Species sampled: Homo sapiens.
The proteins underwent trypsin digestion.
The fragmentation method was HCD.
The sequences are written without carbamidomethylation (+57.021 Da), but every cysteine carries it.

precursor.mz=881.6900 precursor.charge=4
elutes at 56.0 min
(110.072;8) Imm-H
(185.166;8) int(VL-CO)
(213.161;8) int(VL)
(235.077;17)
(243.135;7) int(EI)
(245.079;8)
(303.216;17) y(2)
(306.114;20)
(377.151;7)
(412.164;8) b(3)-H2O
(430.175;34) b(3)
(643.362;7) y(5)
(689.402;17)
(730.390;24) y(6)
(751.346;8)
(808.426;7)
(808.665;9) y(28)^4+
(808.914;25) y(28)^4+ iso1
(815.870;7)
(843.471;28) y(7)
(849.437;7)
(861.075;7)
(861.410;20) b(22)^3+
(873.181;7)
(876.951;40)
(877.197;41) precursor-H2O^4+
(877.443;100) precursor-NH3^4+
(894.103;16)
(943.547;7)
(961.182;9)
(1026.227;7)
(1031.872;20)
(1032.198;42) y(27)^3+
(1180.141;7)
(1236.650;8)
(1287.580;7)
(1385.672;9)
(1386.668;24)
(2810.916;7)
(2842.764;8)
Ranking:
  EYHPDKN(deam)PNAGDKFKEISFAYEVLSNPEKR | 20%
  EYHPDKNPN(deam)AGDKFKEISFAYEVLSNPEKR | 20%
  EYHPDKNPNAGDKFKEISFAYEVLSNPEKR picked at isotope +1 | 20%
Neutral mass: 3522.731 Da